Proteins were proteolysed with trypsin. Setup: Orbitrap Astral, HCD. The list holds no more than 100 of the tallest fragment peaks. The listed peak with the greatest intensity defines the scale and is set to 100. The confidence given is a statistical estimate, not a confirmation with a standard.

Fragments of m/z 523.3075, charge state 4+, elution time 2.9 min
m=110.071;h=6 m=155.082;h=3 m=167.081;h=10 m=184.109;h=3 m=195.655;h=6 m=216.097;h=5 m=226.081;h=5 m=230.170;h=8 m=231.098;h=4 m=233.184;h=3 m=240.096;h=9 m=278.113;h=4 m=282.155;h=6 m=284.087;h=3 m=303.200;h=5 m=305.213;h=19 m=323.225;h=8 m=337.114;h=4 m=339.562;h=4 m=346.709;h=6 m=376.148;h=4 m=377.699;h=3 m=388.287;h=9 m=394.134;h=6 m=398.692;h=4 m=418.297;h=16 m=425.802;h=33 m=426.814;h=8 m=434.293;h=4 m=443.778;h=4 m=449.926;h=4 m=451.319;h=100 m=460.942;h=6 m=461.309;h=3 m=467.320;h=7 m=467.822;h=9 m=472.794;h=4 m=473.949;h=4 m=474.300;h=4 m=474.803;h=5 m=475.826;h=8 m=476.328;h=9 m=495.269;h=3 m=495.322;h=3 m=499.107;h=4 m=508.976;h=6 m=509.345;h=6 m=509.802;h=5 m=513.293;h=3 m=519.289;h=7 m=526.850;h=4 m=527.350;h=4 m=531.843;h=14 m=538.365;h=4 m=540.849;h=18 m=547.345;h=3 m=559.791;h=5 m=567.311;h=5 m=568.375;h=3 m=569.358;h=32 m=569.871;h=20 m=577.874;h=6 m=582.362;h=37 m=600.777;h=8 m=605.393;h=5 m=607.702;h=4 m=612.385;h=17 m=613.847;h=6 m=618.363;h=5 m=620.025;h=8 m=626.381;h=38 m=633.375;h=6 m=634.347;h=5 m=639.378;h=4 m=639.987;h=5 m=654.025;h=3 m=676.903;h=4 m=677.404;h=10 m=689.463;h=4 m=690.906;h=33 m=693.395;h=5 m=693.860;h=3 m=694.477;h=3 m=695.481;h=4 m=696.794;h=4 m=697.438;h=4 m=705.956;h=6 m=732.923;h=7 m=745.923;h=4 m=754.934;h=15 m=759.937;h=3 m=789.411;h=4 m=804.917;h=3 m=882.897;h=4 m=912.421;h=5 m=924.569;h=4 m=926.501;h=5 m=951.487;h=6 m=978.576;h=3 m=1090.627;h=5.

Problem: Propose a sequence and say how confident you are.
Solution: (+304.21)-LK(+304.21)TEGNEQMK(+304.21)
Reliability: firm

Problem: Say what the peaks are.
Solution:
m/z 231.098: int(TE)
m/z 305.213: intact tag
m/z 418.297: b1
m/z 425.802: b2 2+
m/z 434.293: y1-NH3
m/z 451.319: y1
m/z 467.320: b3-H2O 2+
m/z 467.822: b3-NH3 2+
m/z 476.328: b3 2+
m/z 531.843: b4-H2O 2+
m/z 540.849: b4 2+
m/z 569.358: b5 2+
m/z 582.362: y2
m/z 626.381: b6 2+
m/z 690.906: b7 2+
m/z 693.395: y3-NH3
m/z 745.923: b8-H2O 2+
m/z 754.934: b8 2+

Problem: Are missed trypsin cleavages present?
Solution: 1, located after K2.

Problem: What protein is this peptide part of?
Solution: Small glutamine-rich tetratricopeptide repeat-containing protein alpha (SGTA, O43765), residues 94 to 103.

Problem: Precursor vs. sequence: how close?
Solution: The theoretical m/z is 523.3079, which gives an error of -0.7 ppm.